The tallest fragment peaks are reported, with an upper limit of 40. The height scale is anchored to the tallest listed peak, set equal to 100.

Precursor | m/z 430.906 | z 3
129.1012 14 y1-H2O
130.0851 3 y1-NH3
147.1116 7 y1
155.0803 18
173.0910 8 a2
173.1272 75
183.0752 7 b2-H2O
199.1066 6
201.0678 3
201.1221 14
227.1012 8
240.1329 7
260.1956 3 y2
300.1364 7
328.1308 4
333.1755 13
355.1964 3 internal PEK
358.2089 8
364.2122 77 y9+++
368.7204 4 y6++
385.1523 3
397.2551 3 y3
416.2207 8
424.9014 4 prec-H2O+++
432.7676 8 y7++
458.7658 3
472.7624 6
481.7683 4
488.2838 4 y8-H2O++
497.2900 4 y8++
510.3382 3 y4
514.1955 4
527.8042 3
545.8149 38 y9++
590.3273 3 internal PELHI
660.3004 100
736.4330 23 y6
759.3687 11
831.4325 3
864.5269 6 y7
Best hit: EAPEKPELHIK
Reliability: moderate
Alternative assignments: EAPEKPEIHIK (very low)
Neutral mass: 1289.696 Da

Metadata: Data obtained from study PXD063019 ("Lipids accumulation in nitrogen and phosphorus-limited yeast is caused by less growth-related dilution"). The study covers Yarrowia lipolytica and Rhodotorula toruloides. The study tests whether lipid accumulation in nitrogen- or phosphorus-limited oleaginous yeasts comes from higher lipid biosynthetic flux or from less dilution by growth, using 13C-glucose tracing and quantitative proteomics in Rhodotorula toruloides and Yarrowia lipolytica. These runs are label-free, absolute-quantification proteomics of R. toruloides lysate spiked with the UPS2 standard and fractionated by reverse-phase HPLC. The sample: strain: IFO0880; material: cells; method: label-free data-dependent acquisition, Orbitrap Fusion Lumos. Protease used: trypsin. For these spectra the fragmentation method was HCD.